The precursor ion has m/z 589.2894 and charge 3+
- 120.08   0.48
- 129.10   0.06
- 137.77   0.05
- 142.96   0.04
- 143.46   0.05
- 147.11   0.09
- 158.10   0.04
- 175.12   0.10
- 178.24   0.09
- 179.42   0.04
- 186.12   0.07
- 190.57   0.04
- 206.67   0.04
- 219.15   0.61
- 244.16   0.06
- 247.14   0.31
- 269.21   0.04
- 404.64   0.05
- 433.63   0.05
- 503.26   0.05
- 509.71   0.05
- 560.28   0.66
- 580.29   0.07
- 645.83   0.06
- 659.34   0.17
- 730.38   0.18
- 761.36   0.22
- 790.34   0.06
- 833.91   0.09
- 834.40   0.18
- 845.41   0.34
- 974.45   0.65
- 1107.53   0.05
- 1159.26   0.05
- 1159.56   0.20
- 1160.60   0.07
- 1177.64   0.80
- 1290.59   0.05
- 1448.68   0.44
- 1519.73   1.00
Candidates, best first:
1. VFAGTMGKEDAVGNVDR (prob. 0.99)
Mods: none | Formula: C74H120N22O26S | Monoisotopic mass: 1764.8465 Da | Bonds covered: 12 of 16 | From protein: Regucalcin (LOC113500261, A0A7E5W7X7) | Residues: 141-157
What each peak is:
imm F: 120.08
y1+: 175.12
internal GK: 186.12
a2+: 219.15
b2+: 247.14
y4+: 503.26
y5+: 560.28
y11++: 580.29
y6+: 659.34
y7+: 730.38
y16++: 833.91
y8+: 845.41
y9+: 974.45
b11+: 1107.53
y11+: 1159.56
y12+: 1290.59
y14+: 1448.68
y15+: 1519.73

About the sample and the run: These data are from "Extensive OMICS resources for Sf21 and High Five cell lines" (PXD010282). Organisms in this study: Spodoptera frugiperda and Trichoplusia ni. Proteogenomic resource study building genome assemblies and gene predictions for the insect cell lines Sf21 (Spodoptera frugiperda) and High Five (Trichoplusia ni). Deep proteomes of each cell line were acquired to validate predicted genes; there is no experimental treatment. Sample details: strain: High Five; material: cells; extract: tryptic peptides, high pH reversed-phase prefractionated; method: MaxQuant Andromeda peak list, HCD FTMS. The proteins underwent trypsin digestion. Peaks come from MaxQuant's processed lists, in which most multiply charged fragments are given as 1+.